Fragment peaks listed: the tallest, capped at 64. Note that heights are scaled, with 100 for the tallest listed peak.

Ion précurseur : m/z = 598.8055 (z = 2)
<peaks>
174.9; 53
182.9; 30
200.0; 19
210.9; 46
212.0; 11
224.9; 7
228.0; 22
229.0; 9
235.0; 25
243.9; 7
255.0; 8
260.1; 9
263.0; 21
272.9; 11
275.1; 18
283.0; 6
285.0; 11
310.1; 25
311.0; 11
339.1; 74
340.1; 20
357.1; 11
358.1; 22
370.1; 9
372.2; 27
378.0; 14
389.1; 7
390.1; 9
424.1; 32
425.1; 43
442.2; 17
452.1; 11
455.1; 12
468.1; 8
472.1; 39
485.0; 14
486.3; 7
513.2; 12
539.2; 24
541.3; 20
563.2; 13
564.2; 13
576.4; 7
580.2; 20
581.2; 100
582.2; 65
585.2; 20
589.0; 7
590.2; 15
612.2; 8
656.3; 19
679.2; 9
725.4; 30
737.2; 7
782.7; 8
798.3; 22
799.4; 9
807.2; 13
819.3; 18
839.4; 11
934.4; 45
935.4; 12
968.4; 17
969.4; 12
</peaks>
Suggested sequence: VYDYAINPNK
Posterior probability: 99%
PTMs: none
Elemental formula: C55H81N13O17
Bonds covered: 6 of 9
Protein match: Lipophilic envelope-spanning tunnel protein B (letB, P76272)
Location: 189-198
Species: Escherichia coli
Measured neutral mass: 1195.596 Da
Order not fixed by the main ion series: V1-Y2, P8-K10
Fragment ions:
m/z 358.1: y3
m/z 472.1: y4
m/z 585.2: y5
m/z 656.3: y6
m/z 819.3: y7
m/z 934.4: y8
m/z 263.0: b2
m/z 378.0: b3
m/z 612.2: b5
m/z 725.4: b6
m/z 839.4: b7
m/z 243.9: y2-NH3
m/z 455.1: y4-NH3
m/z 235.0: a2
m/z 513.2: a4
m/z 935.4: y8+i

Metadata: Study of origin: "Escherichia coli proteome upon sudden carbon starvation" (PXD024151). Species sampled: Escherichia coli. Peptides were generated by digestion with trypsin. Recorded with CID fragmentation (instrument: LTQ Orbitrap Elite). Expect fragment mass errors of up to 0.5 m/z.